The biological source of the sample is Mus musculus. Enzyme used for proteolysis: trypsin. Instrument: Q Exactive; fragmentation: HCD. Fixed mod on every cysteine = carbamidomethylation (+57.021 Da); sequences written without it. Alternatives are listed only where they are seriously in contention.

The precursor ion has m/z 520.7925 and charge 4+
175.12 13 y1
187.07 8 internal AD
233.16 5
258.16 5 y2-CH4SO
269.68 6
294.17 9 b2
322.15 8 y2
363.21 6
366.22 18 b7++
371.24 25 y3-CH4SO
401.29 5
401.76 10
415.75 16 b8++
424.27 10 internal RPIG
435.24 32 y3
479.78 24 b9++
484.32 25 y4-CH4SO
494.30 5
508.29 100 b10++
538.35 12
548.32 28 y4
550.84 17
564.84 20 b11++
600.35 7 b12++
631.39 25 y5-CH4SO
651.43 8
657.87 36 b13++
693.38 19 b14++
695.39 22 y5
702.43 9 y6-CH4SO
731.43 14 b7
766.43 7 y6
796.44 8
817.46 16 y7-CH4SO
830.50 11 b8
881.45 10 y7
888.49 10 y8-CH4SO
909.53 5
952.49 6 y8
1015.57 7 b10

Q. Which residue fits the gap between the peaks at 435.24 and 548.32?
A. The observed gap, 113.08, agrees with the residue mass of leucine or isoleucine (L/I), 113.08.

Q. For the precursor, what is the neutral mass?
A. 2079.141 Da, which is the difference m/z − 1.00728 multiplied by 4.

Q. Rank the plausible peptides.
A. HRPIGIGVQGLADAFILM[Oxidation]R - 99%

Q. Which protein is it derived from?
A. Ribonucleoside-diphosphate reductase large subunit (Rrm1, P07742), residues 498 to 516.

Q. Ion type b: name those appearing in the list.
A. b2, b7, b8, b9, b10, b11, b12, b13 and b14.

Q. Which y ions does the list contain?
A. y1, y2, y3, y4, y5, y6, y7 and y8.